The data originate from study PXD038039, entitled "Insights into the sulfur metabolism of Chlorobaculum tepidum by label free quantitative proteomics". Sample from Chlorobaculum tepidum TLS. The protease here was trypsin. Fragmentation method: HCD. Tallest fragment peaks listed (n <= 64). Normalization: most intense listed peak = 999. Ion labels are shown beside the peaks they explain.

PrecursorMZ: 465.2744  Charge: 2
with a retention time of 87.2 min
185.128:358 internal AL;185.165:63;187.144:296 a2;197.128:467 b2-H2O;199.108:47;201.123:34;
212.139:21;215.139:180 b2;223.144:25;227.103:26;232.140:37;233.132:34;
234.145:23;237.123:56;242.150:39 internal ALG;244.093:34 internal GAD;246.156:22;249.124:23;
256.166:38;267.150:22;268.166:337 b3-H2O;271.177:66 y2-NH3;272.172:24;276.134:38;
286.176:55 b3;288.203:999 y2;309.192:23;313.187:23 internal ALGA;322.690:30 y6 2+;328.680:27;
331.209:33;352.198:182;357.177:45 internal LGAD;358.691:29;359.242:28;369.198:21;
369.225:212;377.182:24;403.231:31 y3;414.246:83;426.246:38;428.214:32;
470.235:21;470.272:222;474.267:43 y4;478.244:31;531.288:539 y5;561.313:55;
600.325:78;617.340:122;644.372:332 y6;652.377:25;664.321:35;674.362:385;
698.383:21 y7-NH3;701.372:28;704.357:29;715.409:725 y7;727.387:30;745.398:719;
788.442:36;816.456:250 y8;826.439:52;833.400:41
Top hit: LTALGADIR [99%]
Modified residues: none; Formula: C40H72N12O13; Calculated monoisotopic mass: 928.5342 Da; Error: +0.1 ppm; Share of listed intensity explained: 61%; Bond coverage: 7 of 8; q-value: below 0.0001; From protein: UDP-N-acetylglucosamine 1-carboxyvinyltransferase (murA, Q8KEX7); Location: 408-416; Neutral mass: 928.534 Da; Residues the ladder does not order: I8-R9